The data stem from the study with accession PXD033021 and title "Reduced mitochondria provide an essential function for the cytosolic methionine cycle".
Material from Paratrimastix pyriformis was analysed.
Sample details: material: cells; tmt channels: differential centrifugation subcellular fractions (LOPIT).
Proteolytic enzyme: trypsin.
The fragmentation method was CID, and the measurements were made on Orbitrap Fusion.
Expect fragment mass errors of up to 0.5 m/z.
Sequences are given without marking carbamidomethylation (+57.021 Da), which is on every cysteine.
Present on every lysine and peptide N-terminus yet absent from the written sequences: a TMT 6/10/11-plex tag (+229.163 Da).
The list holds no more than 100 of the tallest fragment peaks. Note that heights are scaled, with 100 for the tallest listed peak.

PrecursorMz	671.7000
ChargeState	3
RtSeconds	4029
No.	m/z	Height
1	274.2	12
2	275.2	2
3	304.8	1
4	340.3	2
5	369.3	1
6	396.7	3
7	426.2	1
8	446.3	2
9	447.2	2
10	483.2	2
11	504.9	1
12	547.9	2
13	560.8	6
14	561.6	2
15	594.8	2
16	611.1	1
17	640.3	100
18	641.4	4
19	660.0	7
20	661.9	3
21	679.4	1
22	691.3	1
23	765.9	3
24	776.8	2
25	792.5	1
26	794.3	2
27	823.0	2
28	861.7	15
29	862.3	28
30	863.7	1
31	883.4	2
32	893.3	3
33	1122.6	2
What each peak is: 893.3 [y10], 396.7 [b6^2], 560.8 [b9^2], 794.3 [b15^2], 823.0 [b16^2], 862.3 [b17-H2O^2]
Peptide call: HVAAALVNDPANGAGGPPR (prob. 0.99)
Mods: only the fixed ones; Elemental formula: C84[13C]4H142N27[15N]O26; Theoretical neutral mass: 2012.0755 Da; Error: +1.3 ppm; Share of listed intensity explained: 20%; Measured neutral mass: 2012.078 Da; Residues whose order the peaks leave open: H1-L6, V7-D9, P10-G15, P17-R19